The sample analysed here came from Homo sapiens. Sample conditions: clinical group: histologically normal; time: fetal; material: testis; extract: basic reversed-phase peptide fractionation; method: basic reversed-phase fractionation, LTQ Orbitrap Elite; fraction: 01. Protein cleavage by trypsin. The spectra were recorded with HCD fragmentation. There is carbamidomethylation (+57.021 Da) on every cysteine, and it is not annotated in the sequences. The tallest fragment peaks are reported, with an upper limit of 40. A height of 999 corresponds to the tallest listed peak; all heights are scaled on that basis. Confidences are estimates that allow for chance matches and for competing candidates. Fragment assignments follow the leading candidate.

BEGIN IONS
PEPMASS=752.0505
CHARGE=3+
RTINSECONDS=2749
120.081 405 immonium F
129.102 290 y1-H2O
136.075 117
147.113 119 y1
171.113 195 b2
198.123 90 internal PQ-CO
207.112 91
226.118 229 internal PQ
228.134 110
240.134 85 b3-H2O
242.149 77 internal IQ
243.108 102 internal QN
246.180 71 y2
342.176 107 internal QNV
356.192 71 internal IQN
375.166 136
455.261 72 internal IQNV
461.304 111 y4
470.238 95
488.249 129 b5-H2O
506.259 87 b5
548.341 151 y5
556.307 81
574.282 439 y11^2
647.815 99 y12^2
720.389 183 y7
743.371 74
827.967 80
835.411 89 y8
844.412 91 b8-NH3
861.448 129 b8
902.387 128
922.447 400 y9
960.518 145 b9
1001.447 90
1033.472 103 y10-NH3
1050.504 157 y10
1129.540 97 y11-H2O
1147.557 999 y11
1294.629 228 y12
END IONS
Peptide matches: {"IGSFTIQNVFPQSDGDSSKVK": "near certain, 99%"}
PTMs: none | Error: +0.9 ppm | Share of listed intensity explained: 85% | Protein: Heat shock 70 kDa protein 4L (HSPA4L, O95757) | Order not shown by the fragments: I1-G2, S3-T5, I6-N8, G15-D16, S18-K19